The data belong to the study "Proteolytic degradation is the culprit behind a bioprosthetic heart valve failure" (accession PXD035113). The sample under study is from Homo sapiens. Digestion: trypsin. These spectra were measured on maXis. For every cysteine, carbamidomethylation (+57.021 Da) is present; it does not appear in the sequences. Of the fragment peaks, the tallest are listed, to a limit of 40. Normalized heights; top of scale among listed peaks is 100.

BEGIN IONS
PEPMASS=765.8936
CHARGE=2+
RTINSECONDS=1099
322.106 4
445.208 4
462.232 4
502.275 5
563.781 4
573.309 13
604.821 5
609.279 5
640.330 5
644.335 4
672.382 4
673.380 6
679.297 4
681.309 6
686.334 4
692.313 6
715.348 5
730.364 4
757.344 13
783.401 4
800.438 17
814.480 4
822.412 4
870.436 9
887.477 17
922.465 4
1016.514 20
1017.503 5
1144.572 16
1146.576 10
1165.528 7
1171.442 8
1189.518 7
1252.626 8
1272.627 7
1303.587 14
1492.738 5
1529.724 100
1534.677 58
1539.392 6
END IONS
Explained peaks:
502.275 → y4
573.309 → y5
672.382 → y6
800.438 → y7
887.477 → y8
1016.514 → y9
1144.572 → y10
644.335 → b6
870.436 → y8-NH3
563.781 → y10-H2O++
Proposed sequence: LSSVQESQVAQQAR
Estimated probability: 99%
Not ruled out: none
PTMs: none; Chemical formula: C62H107N21O24; Backbone bonds with an ion: 7 of 13; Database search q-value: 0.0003; From protein: Apolipoprotein C-III (APOC3, P02656); Species: Homo sapiens; Neutral mass: 1529.773 Da; Peptide ends: one end was not made by the enzyme; Order not fixed by the main ion series: L1-V4, Q11-R14